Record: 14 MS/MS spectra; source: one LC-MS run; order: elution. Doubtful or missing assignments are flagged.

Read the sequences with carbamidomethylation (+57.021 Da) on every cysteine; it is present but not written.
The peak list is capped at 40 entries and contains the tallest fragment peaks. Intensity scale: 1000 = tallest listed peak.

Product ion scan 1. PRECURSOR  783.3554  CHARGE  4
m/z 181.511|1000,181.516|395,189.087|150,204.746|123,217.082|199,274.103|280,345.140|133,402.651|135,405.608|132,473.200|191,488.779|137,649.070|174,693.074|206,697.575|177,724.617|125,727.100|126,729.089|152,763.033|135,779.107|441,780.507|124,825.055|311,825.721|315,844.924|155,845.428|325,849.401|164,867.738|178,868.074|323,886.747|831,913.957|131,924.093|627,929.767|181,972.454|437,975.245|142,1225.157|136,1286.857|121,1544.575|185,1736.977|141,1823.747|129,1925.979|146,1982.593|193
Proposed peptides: {"SEGAQGGAEGATDSSHGGGPGTTGEPRPPPQQR": "90%"}
Modified residues: none
Matched intensity: 34%
Protein: ABC transporter domain-containing protein (CHLRE_02g095200v5, A8I2H7)
Assigned peaks:
844.924 y17 2+
763.033 y23 3+
825.055 y25 3+
867.738 y27 3+
886.747 y28 3+
217.082 b2
274.103 b3
345.140 b4
473.200 b5
189.087 a2
779.107 precursor-NH3 4+
868.074 y27 3+ M+1

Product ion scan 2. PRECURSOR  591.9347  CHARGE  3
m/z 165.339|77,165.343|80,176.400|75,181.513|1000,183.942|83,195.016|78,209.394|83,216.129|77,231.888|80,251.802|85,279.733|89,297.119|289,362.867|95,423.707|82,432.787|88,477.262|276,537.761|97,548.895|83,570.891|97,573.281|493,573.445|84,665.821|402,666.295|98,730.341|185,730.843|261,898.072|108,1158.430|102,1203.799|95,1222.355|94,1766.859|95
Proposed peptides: {"EGQEGQAEVDEEARAR": "90%"}
Modified residues: none
Matched intensity: 37%
Protein: Geranylgeranyl transferase type-2 subunit alpha (CHLRE_07g339350v5, A0A2K3DKE7)
Assigned peaks:
423.707 y7 2+
537.761 y9 2+
573.281 y10 2+
665.821 y12 2+
730.341 y13 2+
297.119 b3-H2O
730.843 y13 2+ M+1

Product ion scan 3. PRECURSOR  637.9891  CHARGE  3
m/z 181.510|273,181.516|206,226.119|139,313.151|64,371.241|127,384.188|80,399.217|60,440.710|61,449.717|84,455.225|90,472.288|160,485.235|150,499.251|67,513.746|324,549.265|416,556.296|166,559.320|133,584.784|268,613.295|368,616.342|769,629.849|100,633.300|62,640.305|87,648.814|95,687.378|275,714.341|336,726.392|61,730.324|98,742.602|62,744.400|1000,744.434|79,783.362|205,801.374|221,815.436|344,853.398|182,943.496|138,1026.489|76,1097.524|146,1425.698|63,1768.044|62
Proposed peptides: unidentified

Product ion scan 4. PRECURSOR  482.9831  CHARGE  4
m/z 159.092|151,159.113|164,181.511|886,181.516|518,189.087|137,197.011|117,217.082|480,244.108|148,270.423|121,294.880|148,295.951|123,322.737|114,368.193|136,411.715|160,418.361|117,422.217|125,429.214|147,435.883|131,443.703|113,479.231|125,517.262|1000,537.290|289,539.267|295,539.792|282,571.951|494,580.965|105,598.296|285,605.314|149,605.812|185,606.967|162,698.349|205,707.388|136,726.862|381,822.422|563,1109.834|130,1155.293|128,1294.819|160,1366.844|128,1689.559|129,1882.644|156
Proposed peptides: {"TDYPGWMGAKPSTPAHGR": "90%"}
Modified residues: none
Matched intensity: 42%
Protein: Uncharacterized protein (CHLRE_06g278194v5, A8J907)
Assigned peaks:
537.290 y5
822.422 y8
411.715 y8 2+
539.792 y11 2+
605.314 y12 2+
698.349 y13 2+
726.862 y14 2+
517.262 y15 3+
217.082 b2
189.087 a2
159.092 imm. W
605.812 y12 2+ M+1

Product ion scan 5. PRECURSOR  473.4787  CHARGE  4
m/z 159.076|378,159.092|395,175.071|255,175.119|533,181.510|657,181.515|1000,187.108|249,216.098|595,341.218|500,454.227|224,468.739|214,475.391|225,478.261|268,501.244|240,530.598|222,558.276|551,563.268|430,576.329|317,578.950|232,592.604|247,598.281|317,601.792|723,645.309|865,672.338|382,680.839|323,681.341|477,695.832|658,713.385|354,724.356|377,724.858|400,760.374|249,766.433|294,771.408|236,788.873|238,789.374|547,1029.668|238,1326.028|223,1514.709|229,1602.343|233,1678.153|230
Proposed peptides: {"VSQWTSSCLEHCIKR": "99%"}
Modified residues: only the fixed ones
Matched intensity: 35%
Protein: Dynein light chain Tctex1 (CHLRE_01g004250v5, O64980)
Assigned peaks:
175.119 y1
576.329 y4
713.385 y5
478.261 y7 2+
558.276 y8 2+
601.792 y9 2+
645.309 y10 2+
695.832 y11 2+
788.873 y12 2+
187.108 b2
501.244 b4
159.092 imm. W

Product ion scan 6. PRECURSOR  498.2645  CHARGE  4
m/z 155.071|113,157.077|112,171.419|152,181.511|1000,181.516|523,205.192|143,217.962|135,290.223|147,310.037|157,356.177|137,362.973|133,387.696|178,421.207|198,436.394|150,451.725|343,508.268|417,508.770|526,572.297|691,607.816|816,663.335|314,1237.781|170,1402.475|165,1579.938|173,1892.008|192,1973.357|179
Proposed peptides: {"YKEELLAQIQANEERR": "90%"}
Modified residues: none
Matched intensity: 48%
Protein: Cilia- and flagella-associated protein 45 (CFAP45, A8I9E8)
Assigned peaks:
387.696 y6 2+
451.725 y7 2+
508.268 y8 2+
572.297 y9 2+
607.816 y10 2+
421.207 b3
663.335 b5
508.770 y8 2+ M+1

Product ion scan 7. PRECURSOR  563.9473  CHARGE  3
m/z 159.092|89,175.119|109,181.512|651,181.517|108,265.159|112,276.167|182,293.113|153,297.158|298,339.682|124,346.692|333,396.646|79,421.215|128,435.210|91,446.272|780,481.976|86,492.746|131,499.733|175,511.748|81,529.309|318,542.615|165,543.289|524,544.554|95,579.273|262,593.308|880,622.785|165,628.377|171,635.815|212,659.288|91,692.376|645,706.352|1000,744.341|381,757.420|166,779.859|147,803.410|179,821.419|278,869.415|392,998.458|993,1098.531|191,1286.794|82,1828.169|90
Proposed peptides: {"TRGLDYYEVM(ox)GLTR": "99%"}
Modified residues: oxidation on M10
Matched intensity: 74%
Assigned peaks:
175.119 y1
276.167 y2
446.272 y4
593.308 y5
297.158 y5 2+
692.376 y6
346.692 y6 2+
821.419 y7
492.746 y8 2+
543.289 b5
706.352 b6
869.415 b7
435.210 b7 2+
998.458 b8
499.733 b8 2+
622.785 b10 2+
529.309 y5-CH4SO
265.159 y5-CH4SO 2+
628.377 y6-CH4SO
757.420 y7-CH4SO
803.410 y7-H2O
542.615 precursor-CH4SO 3+
293.113 internal-YE

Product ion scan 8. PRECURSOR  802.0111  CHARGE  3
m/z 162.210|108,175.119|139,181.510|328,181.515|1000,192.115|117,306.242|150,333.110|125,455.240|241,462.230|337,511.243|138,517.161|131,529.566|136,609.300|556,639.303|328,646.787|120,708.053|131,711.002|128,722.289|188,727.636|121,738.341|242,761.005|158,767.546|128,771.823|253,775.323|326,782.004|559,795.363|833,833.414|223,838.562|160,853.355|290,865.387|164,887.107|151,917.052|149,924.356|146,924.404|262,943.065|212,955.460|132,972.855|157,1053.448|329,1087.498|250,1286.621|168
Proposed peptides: none found

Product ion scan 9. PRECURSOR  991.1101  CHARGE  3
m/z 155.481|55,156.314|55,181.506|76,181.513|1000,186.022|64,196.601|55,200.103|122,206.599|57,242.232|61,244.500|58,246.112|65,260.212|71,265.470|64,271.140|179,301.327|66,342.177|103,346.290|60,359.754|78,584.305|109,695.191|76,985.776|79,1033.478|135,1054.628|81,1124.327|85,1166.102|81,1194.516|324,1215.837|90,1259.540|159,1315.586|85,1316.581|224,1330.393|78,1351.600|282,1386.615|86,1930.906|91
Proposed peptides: {"AQAALEPDDDSSAHGAASMLPTISESDER": "60%"}
Assigned peaks:
1033.478 y9
1194.516 y23 2+
1315.586 y25 2+
1386.615 y27 2+
200.103 b2
271.140 b3
342.177 b4
584.305 b6

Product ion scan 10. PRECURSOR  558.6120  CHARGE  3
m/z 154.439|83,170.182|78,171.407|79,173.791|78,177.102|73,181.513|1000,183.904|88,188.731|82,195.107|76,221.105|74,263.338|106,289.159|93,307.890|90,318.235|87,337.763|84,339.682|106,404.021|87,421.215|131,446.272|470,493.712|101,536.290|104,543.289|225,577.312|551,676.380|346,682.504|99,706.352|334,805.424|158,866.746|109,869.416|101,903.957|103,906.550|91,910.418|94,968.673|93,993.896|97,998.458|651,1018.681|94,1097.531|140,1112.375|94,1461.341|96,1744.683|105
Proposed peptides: {"TRGLDYYEVMGLTR": "90%"}
Modified residues: none
Matched intensity: 45%
Assigned peaks:
446.272 y4
577.312 y5
289.159 y5 2+
676.380 y6
805.424 y7
543.289 b5
706.352 b6
869.416 b7
998.458 b8
1097.531 b9

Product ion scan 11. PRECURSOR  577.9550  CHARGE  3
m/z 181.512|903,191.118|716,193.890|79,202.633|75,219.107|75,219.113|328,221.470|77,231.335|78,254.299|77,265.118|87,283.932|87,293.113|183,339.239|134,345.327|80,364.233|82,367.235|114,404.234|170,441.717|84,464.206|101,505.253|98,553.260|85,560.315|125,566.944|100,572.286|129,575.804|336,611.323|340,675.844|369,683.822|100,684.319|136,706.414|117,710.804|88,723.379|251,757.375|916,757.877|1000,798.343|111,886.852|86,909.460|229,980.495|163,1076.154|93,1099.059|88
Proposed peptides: {"AFYEAGLAWYEAGRK": "99%"}
Modified residues: none
Matched intensity: 61%
Protein: Intraflagellar transport protein 172 (IFT172, Q5DM57)
Assigned peaks:
560.315 y5
723.379 y6
909.460 y7
980.495 y8
575.804 y10 2+
611.323 y11 2+
675.844 y12 2+
757.375 y13 2+
505.253 y13 3+
219.113 b2
191.118 a2
265.118 internal-YE-CO
293.113 internal-YE
757.877 y13 2+ M+1

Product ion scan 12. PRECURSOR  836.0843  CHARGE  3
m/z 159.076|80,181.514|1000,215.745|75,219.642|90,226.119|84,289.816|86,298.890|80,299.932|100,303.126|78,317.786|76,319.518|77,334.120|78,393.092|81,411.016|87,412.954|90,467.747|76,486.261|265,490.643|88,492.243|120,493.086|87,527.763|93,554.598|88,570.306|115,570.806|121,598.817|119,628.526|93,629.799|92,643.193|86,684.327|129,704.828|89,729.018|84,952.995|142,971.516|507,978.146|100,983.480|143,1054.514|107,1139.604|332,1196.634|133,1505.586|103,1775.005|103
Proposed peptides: {"TGSVAEGPGGVAAAANGPAPEALSELGR": "90%"}
Modified residues: none
Matched intensity: 39%
Protein: Uncharacterized protein (CHLRE_12g502150v5, A0A2K3D375)
Assigned peaks:
971.516 y9
486.261 y9 2+
1139.604 y11
570.306 y11 2+
1196.634 y12
598.817 y12 2+
952.995 y21 2+
159.076 b2
983.480 b12
1054.514 b13
226.119 internal-GPA
570.806 y11 2+ M+1

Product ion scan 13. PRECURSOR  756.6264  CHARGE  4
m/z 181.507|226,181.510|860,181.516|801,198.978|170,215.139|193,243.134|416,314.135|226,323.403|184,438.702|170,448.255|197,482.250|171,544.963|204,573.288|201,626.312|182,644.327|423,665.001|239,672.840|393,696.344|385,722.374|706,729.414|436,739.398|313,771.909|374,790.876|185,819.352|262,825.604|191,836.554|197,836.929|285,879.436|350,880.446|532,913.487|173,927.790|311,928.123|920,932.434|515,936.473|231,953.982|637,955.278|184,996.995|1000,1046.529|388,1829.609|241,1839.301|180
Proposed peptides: {"LEFQDGELVSFSEVVGMDKLNTHGPFK": "90%"}
Modified residues: none
Matched intensity: 46%
Protein: E1 ubiquitin-activating enzyme (CHLRE_09g386400v5, A8J1C1)
Assigned peaks:
448.255 y4
913.487 y8
644.327 y11 2+
672.840 y12 2+
722.374 y13 2+
771.909 y14 2+
996.995 y18 2+
665.001 y18 3+
1046.529 y19 2+
927.790 y25 3+
243.134 b2
819.352 b7
932.434 b8
215.139 a2
928.123 y25 3+ M+1

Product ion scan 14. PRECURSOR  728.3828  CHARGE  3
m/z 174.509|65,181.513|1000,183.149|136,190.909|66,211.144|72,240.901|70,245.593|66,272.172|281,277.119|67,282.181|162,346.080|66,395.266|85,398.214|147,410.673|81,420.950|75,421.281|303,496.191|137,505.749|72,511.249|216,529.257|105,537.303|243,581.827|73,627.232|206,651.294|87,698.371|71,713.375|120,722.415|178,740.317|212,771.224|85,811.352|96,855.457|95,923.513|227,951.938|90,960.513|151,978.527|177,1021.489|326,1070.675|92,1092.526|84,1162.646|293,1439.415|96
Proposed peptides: unassigned

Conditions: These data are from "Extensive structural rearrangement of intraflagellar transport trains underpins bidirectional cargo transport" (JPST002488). Organism: Chlamydomonas reinhardtii. The sample: strain: CC-4422 (dhc1b-3, mt+); genotype: dhc1b-3 temperature-sensitive dynein-2 heavy chain mutant; material: cilia; treatment: 34 °C for 10 hours, in situ DSSO cross-linking; medium: Tris-acetate-phosphate (TAP); extract: DSSO cross-linked peptides, size exclusion chromatography fraction; fraction: SEC A2. Enzyme used for proteolysis: trypsin. Mass spectrometer: Orbitrap Eclipse.